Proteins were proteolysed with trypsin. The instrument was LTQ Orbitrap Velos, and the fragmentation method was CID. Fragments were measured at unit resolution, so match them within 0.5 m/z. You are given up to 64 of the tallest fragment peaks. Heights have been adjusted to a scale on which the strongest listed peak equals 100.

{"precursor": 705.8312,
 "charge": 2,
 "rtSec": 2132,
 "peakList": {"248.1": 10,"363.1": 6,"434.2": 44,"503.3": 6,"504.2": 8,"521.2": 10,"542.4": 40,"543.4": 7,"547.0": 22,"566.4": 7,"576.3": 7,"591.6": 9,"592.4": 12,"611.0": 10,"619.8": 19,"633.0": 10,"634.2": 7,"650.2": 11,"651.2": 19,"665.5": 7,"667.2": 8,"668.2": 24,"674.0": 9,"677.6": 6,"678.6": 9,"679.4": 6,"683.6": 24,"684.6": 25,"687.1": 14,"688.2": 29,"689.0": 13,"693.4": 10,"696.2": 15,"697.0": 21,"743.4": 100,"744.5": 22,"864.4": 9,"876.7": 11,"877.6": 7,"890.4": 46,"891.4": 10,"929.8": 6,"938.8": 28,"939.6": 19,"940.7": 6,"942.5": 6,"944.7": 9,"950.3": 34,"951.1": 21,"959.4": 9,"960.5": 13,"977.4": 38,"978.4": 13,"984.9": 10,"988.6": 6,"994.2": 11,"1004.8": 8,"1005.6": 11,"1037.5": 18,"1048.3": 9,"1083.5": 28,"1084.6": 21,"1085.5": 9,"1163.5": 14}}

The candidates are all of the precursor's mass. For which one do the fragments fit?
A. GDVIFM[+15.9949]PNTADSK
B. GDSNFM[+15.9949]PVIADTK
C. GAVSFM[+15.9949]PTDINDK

Answer: B
The b and y ion matches total 5 for A, 16 for B and 2 for C.

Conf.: secure
Peak assignments:
248.1  y_2
363.1  y_3
434.2  y_4
503.3  b_5-H2O
504.2  b_5-NH3
521.2  b_5
576.3  y_10(2+)
619.8  y_11(2+)
650.2  b_6-H2O
651.2  b_6-NH3
668.2  b_6
677.6  y_12(2+)
697.0  parent-H2O(2+)
743.4  y_7
744.5  y_7 isotope
864.4  b_8
890.4  y_8
891.4  y_8 isotope
959.4  b_9-H2O
960.5  b_9-NH3
977.4  b_9
978.4  b_9 isotope
1037.5  y_9
1163.5  b_11